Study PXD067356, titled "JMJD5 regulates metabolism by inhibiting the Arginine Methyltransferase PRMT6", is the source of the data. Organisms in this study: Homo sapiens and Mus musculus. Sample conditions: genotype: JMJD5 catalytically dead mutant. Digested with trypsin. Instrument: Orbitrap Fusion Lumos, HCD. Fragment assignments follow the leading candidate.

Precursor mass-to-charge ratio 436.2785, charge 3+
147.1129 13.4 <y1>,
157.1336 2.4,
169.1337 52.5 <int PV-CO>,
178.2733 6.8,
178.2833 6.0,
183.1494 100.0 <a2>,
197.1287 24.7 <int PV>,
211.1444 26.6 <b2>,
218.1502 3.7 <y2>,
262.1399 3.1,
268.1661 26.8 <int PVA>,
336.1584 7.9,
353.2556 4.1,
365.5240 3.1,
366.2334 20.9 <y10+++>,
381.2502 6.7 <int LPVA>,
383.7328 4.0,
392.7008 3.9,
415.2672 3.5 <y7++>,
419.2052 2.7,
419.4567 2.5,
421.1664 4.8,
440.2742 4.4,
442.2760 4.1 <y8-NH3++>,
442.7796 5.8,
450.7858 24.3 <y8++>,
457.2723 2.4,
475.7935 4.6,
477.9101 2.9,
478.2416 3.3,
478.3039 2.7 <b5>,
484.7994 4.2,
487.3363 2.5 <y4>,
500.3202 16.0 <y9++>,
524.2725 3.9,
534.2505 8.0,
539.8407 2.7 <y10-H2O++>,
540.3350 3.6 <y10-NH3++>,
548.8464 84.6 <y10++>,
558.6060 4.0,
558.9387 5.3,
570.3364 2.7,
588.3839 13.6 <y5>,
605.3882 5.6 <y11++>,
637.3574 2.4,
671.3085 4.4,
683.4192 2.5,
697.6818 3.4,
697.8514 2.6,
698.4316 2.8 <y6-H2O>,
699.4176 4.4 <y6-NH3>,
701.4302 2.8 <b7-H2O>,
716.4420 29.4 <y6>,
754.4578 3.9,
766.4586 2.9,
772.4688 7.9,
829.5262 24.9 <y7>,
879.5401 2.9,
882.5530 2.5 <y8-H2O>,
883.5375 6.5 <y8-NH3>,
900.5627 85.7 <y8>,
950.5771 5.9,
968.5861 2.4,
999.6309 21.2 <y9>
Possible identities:
#1 PLPVALQTRLAK (99%)
PTMs: none | Calculated monoisotopic mass: 1305.8133 Da | Share of listed intensity explained: 81% | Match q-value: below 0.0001 | Residues whose order the peaks leave open: R9-L10